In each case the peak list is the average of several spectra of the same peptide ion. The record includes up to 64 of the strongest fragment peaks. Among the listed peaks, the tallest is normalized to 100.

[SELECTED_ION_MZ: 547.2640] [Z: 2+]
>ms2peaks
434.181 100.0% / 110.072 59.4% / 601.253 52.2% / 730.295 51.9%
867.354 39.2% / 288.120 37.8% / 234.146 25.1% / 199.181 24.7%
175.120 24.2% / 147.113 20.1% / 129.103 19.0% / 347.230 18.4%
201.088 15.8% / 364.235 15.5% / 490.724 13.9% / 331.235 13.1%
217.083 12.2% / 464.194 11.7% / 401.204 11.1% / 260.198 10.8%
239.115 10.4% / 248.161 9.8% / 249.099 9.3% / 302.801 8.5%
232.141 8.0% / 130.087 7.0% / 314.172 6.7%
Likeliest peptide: LIHEHC[Carbamidomethyl]ER
Assignment confidence: near certain, 99%
Alternatives: none close
Formula: C45H72N16O14S; Explained intensity: 62%; Protein: Hydrogenase-2 small chain (hybO, P69741); Residues: 227-234; Protein's organism: Escherichia coli
Fragment annotation: [(434.181, "y6++"), (110.072, "Imm-H"), (601.253, "y4"), (730.295, "y5"), (867.354, "y6"), (199.181, "a2"), (175.120, "y1"), (364.235, "b3"), (490.724, "y7++"), (464.194, "y3")]

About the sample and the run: Origin (species): Escherichia coli. Fragmentation | HCD.